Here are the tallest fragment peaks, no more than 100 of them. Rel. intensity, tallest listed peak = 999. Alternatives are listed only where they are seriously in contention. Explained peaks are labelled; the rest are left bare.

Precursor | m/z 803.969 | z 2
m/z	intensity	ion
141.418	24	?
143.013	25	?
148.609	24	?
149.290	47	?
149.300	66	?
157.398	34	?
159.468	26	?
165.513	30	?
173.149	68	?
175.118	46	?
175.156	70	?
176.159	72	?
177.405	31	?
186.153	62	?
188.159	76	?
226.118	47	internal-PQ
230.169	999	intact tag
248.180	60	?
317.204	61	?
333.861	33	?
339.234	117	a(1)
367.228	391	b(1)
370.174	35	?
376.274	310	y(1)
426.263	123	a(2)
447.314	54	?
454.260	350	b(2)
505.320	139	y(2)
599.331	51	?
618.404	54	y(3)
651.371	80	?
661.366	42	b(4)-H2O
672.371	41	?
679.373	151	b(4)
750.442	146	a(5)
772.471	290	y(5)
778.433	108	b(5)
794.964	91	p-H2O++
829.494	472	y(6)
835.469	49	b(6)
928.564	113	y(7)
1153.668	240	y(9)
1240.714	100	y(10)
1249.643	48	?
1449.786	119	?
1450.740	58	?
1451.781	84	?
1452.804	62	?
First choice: [TMT6plex]-HSPQVGPGLEK[TMT6plex]
Certainty: very high, 99%
Lower-ranked matches: none found
Share of listed intensity explained: 74%; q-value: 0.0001; Organism: Mus musculus; Neutral mass: 1605.923 Da

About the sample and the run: Species listed for the study: Homo sapiens and Mus musculus. Conditions of this sample: method: TMT isobaric labelling, high pH reversed-phase fractionation, nanoLC-MS/MS DDA; fraction: fraction 11. Enzymatic digestion was performed using trypsin. Ions fragmented via HCD.